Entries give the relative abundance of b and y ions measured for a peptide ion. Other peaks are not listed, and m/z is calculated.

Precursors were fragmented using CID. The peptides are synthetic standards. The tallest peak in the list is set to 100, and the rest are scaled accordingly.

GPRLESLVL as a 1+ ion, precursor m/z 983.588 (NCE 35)
311.183 ... 8 = b3
424.267 ... 8 = b4
431.286 ... 2 = y4
553.309 ... 56 = b5
560.329 ... 2 = y5
640.341 ... 7 = b6
673.413 ... 5 = y6
753.425 ... 35 = b7
829.514 ... 36 = y7
852.494 ... 100 = b8
926.567 ... 9 = y8

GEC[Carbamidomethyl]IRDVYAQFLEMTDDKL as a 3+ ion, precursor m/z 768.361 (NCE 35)
245.629 ... 1 = y4++
260.197 ... 1 = y2
296.153 ... 1 = y5++
347.102 ... 1 = b3
366.161 ... 1 = b6++
375.224 ... 2 = y3
426.194 ... 1 = y7++
460.186 ... 2 = b4
490.251 ... 8 = y4
497.227 ... 3 = b8++
532.745 ... 3 = b9++
556.271 ... 3 = y9++
591.298 ... 14 = y5
596.774 ... 17 = b10++
616.287 ... 3 = b5
620.300 ... 4 = y10++
670.309 ... 28 = b11++
722.339 ... 13 = y6
726.851 ... 29 = b12++
731.314 ... 3 = b6
737.350 ... 5 = y12++
786.884 ... 1 = y13++
791.372 ... 18 = b13++
830.383 ... 4 = b7
844.398 ... 1 = y14++
851.382 ... 18 = y7
856.892 ... 18 = b14++
907.416 ... 18 = b15++
922.448 ... 1 = y15++
964.466 ... 18 = y8
964.930 ... 18 = b16++
978.990 ... 1 = y16++
993.446 ... 6 = b8
1022.443 ... 16 = b17++
1059.006 ... 3 = y17++
1064.483 ... 6 = b9
1086.490 ... 100 = b18++
1111.534 ... 7 = y9
1123.527 ... 1 = y18++
1192.542 ... 4 = b10
1239.593 ... 3 = y10
1310.630 ... 1 = y11
1339.610 ... 2 = b11
1452.694 ... 1 = b12
1473.693 ... 1 = y12
1572.761 ... 1 = y13
1581.737 ... 1 = b13
1687.788 ... 1 = y14
1712.777 ... 1 = b14
1813.825 ... 1 = b15

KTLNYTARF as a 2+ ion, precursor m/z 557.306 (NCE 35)
166.086 ... 1 = y1
229.142 ... 1 = b4++
230.150 ... 6 = b2
322.187 ... 5 = y2
329.171 ... 2 = y5++
343.234 ... 4 = b3
386.193 ... 1 = y6++
393.224 ... 9 = y3
442.735 ... 1 = y7++
457.277 ... 4 = b4
474.767 ... 55 = b8++
493.259 ... 2 = y8++
494.272 ... 34 = y4
620.340 ... 5 = b5
657.336 ... 33 = y5
721.388 ... 3 = b6
771.378 ... 42 = y6
792.425 ... 4 = b7
884.462 ... 71 = y7
948.526 ... 2 = b8
985.510 ... 100 = y8

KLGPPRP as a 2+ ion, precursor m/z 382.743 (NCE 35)
116.071 ... 1 = y1
233.642 ... 3 = y4++
242.186 ... 10 = b2
247.160 ... 1 = b5++
262.153 ... 1 = y5++
272.172 ... 1 = y2
299.208 ... 2 = b3
318.695 ... 2 = y6++
325.211 ... 7 = b6++
369.224 ... 3 = y3
396.261 ... 1 = b4
466.277 ... 11 = y4
493.313 ... 1 = b5
523.299 ... 100 = y5
636.383 ... 68 = y6
649.414 ... 1 = b6